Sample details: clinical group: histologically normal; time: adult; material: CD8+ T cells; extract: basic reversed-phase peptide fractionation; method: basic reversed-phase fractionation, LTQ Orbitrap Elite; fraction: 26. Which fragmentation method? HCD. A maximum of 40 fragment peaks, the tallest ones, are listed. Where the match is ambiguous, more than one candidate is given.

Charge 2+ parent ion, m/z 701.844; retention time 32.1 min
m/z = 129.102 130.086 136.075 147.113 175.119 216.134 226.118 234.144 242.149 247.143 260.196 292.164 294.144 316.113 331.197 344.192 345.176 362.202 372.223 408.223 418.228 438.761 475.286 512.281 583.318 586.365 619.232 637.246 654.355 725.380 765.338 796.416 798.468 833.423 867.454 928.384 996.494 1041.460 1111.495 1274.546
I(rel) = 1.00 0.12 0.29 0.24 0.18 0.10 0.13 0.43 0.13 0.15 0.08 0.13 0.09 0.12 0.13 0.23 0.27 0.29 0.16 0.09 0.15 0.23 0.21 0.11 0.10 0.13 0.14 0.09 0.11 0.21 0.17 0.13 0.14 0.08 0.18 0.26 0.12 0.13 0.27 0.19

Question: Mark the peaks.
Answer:
y1-H2O: 129.10
y1-NH3: 130.09
Imm-Y: 136.08
y1: 147.11
y2-H2O: 216.13
y2: 234.14
internal IQ: 242.15
b2: 292.16
internal DEA: 316.11
y3-H2O: 344.19
y3-NH3: 345.18
y3: 362.20
y4: 475.29
y6: 725.38
b7: 765.34
y7: 796.42
y8: 867.45
y9: 996.49

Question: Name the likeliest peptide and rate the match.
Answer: KYDEAASYIQSK
Estimated probability: 99%

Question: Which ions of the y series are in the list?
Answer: y1, y2, y3, y4, y6, y7, y8 and y9.

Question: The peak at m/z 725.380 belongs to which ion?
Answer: mz=725.380; ion=y6; description=the last 6 residues (SYIQSK), charge 1+